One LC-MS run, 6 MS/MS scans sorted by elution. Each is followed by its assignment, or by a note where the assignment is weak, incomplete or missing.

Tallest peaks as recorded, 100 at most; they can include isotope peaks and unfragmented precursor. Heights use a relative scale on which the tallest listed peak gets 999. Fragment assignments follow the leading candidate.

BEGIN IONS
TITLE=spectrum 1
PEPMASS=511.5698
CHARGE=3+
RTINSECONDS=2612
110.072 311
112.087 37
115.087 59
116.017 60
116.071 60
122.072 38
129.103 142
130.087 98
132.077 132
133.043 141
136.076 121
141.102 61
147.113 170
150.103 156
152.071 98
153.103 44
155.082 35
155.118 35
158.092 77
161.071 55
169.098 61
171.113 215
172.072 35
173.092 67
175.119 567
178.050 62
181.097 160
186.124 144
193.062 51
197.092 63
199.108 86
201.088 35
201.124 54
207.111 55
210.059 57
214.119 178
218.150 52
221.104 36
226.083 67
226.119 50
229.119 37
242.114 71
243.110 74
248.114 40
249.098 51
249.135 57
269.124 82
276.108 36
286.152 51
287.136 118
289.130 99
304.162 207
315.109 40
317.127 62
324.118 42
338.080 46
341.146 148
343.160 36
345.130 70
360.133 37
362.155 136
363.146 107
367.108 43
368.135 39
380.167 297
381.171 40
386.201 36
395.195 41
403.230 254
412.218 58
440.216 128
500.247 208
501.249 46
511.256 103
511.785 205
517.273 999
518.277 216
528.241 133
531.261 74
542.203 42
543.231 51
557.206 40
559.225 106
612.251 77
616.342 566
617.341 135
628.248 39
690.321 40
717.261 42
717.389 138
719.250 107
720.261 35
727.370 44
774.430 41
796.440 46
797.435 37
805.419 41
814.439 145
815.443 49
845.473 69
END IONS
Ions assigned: nothing assigned
Candidates: no reliable match

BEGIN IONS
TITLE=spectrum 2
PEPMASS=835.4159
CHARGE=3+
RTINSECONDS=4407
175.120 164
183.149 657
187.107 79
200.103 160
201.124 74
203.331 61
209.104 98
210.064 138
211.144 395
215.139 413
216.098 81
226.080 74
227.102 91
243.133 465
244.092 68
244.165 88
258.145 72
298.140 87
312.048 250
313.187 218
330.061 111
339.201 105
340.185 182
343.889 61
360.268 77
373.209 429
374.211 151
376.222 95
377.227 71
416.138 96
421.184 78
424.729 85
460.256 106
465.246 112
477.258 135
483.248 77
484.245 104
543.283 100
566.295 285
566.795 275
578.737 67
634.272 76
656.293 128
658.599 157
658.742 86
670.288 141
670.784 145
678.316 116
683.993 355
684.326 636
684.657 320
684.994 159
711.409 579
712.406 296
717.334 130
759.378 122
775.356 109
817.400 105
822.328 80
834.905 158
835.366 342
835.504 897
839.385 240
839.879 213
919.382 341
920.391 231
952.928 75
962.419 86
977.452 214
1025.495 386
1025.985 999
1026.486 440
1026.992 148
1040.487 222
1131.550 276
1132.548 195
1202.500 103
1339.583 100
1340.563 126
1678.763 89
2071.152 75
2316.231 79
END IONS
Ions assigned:
373.209	y3 +PEK
187.107	y3²⁺
711.409	y6 +PIQ
424.729	y7²⁺ +H
460.256	y8²⁺ +A
566.295	y10²⁺ +PD
1025.495	y19²⁺
243.133	b2 +IE
340.185	b3 +P
258.145	y2-H2O
483.248	y4-H2O
484.245	y4-NH3
215.139	a2
339.201	internal PIQ
421.184	internal PDAH
465.246	internal PPAAQ
374.211	y3+i
566.795	y10²⁺+i
712.406	y6+i
Candidates: {"IEPLPPAAQHDSDPDAHPIQPEK as its M+2 isotope": "55%", "IEPLPPAAQ(+0.98)HDSDPDAHPIQPEK as its M+1 isotope": "30%"}

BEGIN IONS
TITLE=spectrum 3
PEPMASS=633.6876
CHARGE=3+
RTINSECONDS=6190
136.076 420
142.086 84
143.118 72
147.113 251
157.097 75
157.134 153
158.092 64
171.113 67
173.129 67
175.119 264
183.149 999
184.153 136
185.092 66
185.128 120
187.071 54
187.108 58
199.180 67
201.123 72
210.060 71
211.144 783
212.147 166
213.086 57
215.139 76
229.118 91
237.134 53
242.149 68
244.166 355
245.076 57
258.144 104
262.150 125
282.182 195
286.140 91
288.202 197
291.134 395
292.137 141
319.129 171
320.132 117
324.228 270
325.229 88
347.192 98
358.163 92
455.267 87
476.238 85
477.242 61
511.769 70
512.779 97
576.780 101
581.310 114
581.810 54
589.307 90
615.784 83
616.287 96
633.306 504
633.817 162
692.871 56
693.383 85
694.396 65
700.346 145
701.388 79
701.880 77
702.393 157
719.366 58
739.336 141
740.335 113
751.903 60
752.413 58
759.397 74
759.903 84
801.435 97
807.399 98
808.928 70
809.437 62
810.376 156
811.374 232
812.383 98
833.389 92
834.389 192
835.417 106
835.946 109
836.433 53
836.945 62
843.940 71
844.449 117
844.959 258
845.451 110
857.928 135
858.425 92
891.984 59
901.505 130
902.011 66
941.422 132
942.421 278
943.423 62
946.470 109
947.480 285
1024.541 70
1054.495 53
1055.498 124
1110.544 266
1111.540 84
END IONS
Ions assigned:
175.119	y1 +R
288.202	y2 +I
1024.541	y8
512.779	y8²⁺
589.307	y9²⁺ +H(+15.99)
702.393	y11²⁺ +LL
759.903	y12²⁺ +D
844.959	y14²⁺ +AV
901.505	y15²⁺ +L
211.144	b2 +PL
282.182	b3 +A
158.092	y1-NH3
693.383	y11-H2O²⁺
835.946	y14-H2O²⁺
836.433	y14-NH3²⁺
183.149	a2
286.140	internal AVD
184.153	a2+i
212.147	b2+i
902.011	y15²⁺+i
Candidates: {"PLAVDLLH(+15.99)PEPQREIR": "65%"}

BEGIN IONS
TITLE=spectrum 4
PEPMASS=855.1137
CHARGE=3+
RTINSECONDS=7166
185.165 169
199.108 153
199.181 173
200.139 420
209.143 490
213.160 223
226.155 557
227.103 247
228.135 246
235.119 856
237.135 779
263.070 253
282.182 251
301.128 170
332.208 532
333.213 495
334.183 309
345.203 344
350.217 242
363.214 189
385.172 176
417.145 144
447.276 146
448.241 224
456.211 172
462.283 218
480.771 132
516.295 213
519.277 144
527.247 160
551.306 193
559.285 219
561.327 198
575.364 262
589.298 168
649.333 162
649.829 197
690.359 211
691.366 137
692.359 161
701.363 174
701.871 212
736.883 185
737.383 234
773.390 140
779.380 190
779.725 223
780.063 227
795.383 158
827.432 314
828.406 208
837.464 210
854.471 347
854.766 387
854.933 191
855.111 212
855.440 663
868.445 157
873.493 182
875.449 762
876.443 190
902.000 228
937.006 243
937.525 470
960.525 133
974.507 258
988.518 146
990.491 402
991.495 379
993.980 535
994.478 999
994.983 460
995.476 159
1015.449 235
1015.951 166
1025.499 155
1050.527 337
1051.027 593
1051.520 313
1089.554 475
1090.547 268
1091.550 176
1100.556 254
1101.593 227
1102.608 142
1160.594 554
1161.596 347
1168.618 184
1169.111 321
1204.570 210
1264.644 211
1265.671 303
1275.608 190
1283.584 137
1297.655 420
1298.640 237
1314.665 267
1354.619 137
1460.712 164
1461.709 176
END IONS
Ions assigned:
448.241	y4
561.327	y5 +L
690.359	y6 +E
827.432	y7 +H
990.491	y8 +Y
1089.554	y9 +V
1160.594	y10 +A
1297.655	y11 +H
649.333	y11²⁺
1460.712	y12 +Y
993.980	y18²⁺
1050.527	y19²⁺ +L
226.155	b2 +KP
363.214	b3 +H
462.283	b4 +V
575.364	b5 +L
1101.593	b11
551.306	b11²⁺
701.363	b13²⁺ +YH
736.883	b14²⁺ +A
345.203	b3-H2O
692.359	b13-H2O²⁺
350.217	internal HVL
385.172	internal PSAE
456.211	internal PSAEA
527.247	internal PSAEAA
649.829	y11²⁺+i
691.366	y6+i
701.871	b13²⁺+i
737.383	b14²⁺+i
991.495	y8+i
994.478	y18²⁺+i
994.983	y18²⁺+2i
1051.027	y19²⁺+i
1051.520	y19²⁺+2i
1161.596	y10+i
1461.709	y12+i
Candidates: {"KPHVLPSAEAAYHAVYHELDSVK as its M+2 isotope": "99%"}
Theoretical neutral mass: 2560.3074 Da; Explained intensity: 40%; Stretches of unproven order: K1-P2, P6-A11, D20-K23

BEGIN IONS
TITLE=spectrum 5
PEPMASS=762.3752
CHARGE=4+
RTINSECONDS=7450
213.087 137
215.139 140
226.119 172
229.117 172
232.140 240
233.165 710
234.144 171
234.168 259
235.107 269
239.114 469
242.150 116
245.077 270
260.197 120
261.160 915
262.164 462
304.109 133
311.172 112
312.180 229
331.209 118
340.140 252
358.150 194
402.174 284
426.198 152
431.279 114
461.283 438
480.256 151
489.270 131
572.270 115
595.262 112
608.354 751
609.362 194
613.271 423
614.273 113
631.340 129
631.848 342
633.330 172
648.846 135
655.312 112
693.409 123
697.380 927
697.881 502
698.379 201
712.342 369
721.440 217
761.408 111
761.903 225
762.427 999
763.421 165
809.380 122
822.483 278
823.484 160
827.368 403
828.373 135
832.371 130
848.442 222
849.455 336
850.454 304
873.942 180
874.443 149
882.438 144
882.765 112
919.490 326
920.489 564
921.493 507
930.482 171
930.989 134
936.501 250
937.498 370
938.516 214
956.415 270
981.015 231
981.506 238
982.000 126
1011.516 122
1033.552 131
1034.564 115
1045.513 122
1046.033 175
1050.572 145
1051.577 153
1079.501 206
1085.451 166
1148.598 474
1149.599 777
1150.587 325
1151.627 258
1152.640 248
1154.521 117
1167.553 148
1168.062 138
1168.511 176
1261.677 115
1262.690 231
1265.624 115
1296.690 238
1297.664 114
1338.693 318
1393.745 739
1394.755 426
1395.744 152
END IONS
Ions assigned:
461.283	y4
608.354	y5 +F
721.440	y6 +L
822.483	y7 +T
1296.690	y11
648.846	y11²⁺
1393.745	y12 +P
697.380	y12²⁺
873.942	y15²⁺ +ESH
930.482	y16²⁺ +I
981.015	y17²⁺ +T
1045.513	y18²⁺ +E
1167.553	y20²⁺ +DE
239.114	b2 +HT
402.174	b3 +Y
613.271	b6 +PGG
712.342	b7 +V
827.368	b8 +D
956.415	b9 +E
1085.451	b10 +E
1265.624	y23-NH3²⁺
595.262	b6-H2O
311.172	internal PGGV
426.198	internal PGGVD
572.270	internal PPTFE
609.362	y5+i
614.273	b6+i
697.881	y12²⁺+i
698.379	y12²⁺+2i
823.484	y7+i
828.373	b8+i
874.443	y15²⁺+i
930.989	y16²⁺+i
1168.062	y20²⁺+i
1394.755	y12+i
Candidates: {"HTYPGGVDEETIESHPPTFETLFGTRK as its M+1 isotope": "99%"}
Theoretical neutral mass: 3044.4516 Da; Explained intensity: 38%; Stretches of unproven order: H1-T2, P4-G6, E13-H15, P17-E20, G24-K27

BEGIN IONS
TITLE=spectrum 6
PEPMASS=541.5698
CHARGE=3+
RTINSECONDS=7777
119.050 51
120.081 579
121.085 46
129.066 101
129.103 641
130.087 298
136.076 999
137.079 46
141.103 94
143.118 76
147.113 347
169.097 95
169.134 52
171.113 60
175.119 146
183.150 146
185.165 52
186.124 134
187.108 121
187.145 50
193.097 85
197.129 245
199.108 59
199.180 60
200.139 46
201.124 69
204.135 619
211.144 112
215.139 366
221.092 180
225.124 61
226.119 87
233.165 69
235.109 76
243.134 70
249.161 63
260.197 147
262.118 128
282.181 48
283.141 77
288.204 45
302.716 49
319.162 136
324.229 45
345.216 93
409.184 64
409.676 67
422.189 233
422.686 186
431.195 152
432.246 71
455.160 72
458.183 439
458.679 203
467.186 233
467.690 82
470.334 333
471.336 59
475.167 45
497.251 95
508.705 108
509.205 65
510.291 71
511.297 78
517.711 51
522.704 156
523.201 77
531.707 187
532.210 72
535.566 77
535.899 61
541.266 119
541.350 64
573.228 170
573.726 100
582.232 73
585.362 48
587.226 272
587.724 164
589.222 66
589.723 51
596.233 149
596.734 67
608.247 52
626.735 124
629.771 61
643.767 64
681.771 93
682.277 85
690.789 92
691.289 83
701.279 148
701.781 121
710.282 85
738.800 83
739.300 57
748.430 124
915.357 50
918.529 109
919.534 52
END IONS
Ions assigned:
147.113	y1 +K
204.135	y2 +G
319.162	y3 +D
432.246	y4 +L
690.789	y11²⁺
243.134	b2 +EI
129.103	y1-H2O
130.087	y1-NH3
186.124	y2-H2O
187.108	y2-NH3
608.247	y10-H2O²⁺
225.124	b2-H2O
915.357	b7-H2O
215.139	a2
535.566	precursor-H2O³⁺
120.081	immonium F
136.076	immonium Y
121.085	immonium F+i
137.079	immonium Y+i
535.899	precursor-H2O³⁺+i
691.289	y11²⁺+i
Candidates: {"EIFNLYDEELDGK, carrying a calcium ion in place of two protons (+37.947 Da) at an undetermined site": "40%"}

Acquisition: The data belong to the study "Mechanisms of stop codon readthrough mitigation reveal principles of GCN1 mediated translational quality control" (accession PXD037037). Species listed for the study: Caenorhabditis elegans and Homo sapiens. Cleavage enzyme: trypsin. Fragmentation: HCD; instrument: Q Exactive HF.